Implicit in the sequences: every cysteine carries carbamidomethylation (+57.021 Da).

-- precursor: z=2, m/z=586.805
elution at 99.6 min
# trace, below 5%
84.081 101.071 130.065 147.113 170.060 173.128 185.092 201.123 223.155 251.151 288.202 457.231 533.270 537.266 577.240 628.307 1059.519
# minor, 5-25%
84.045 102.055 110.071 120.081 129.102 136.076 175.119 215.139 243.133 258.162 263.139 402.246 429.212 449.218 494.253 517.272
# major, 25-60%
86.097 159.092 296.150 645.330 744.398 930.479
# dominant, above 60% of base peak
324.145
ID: LEWVQDNIR (99%)
Modifications: none
Formula: C52H81N15O16
Monoisotopic mass: 1171.5986 Da
Cleavages seen: 8 of 8
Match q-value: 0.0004
From protein: Pre-mRNA-processing factor 6 (PRPF6, O94906)
Location: 684-692
Taxon: Homo sapiens
Neutral mass: 1171.595 Da
Fragment ions: 175.12 = y1, 288.20 = y2, 402.25 = y3, 517.27 = y4, 645.33 = y5, 744.40 = y6, 930.48 = y7, 1059.52 = y8, 243.13 = b2, 429.21 = b3, 628.31 = y5-NH3, 457.23 = y7-NH3²⁺, 215.14 = a2, 84.05 = imm(E-H2O), 86.10 = imm(L/I), 101.07 = imm(Q), 102.06 = imm(E), 159.09 = imm(W)

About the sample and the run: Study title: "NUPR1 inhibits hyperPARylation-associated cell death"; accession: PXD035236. The sample was sourced from Homo sapiens. Digest: trypsin. Run on Q Exactive Plus, fragmented with HCD.